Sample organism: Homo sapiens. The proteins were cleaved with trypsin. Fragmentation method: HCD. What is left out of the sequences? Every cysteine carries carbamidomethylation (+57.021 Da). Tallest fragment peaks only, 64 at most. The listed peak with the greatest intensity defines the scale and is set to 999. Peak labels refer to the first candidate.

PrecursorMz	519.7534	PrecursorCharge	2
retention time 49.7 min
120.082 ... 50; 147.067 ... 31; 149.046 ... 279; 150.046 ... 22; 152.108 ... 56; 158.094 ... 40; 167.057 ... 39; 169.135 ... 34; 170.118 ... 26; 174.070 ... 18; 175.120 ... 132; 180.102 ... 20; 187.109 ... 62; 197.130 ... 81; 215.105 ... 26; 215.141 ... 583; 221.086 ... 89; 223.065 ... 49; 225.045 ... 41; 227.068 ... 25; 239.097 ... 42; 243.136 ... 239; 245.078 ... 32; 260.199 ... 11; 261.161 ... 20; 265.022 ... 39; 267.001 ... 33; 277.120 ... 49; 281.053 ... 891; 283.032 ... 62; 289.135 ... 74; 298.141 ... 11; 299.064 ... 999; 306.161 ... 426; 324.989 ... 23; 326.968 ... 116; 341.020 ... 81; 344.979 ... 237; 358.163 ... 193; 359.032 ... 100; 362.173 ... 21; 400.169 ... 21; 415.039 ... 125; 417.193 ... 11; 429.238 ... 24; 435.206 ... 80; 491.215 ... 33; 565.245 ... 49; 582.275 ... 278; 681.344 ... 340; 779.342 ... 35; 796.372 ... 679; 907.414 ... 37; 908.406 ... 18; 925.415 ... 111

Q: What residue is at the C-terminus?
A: Arginine (R).

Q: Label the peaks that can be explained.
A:
796.372,y6
215.141,a2
306.161,y2
681.344,y5
582.275,y4
243.136,b2
358.163,b3
175.120,y1
925.415,y7
435.206,y3
289.135,y2-NH3
187.109,int(DV-CO)
120.082,imm(F)
277.120,int(FE)
565.245,y4-NH3
158.094,y1-NH3
779.342,y6-NH3
491.215,int(Q(deam)DVF)
245.078,int(Q(deam)D)
215.105,int(DV)
362.173,int(DVF)
417.193,y3-H2O

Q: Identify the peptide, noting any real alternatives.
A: LQ(deam)DVFEMR
Est. probability: 99%

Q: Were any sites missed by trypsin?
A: None present.